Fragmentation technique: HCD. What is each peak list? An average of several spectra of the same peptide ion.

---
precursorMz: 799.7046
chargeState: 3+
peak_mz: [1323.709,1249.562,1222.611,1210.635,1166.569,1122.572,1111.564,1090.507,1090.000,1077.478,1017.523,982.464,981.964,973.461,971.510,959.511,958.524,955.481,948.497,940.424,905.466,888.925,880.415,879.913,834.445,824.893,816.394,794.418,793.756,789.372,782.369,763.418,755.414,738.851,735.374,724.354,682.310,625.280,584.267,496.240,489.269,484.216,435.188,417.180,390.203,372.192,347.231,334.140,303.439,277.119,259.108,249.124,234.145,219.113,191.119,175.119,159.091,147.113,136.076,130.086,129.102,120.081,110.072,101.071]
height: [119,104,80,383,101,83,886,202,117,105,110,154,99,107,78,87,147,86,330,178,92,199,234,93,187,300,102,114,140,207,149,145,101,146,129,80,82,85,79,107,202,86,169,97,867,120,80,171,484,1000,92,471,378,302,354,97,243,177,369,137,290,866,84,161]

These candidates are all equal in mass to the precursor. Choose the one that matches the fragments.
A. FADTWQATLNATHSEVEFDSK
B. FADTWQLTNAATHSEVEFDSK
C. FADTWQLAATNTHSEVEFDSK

A, i.e. FADTWQATLNATHSEVEFDSK.

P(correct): 0.99
What each peak is:
y1+	147.113
y2+	234.145
y4+	496.240
y5+	625.280
y6+	724.354
y8+	940.424
y9+	1077.478
y11+	1249.562
y12++	682.310
y13++	738.851
y14++	789.372
y15++	824.893
y16++	888.925
y17++	981.964
y19++	1090.000
b2+	219.113
b3+	334.140
b4+	435.188
y1-H2O+	129.102
y1-NH3+	130.086
y16-H2O++	879.913
y16-NH3++	880.415
b4-H2O+	417.180
a2+	191.119
imm. Q	101.071
imm. H	110.072
imm. F	120.081
imm. W	159.091
y17++ isotope	982.464
y19++ isotope	1090.507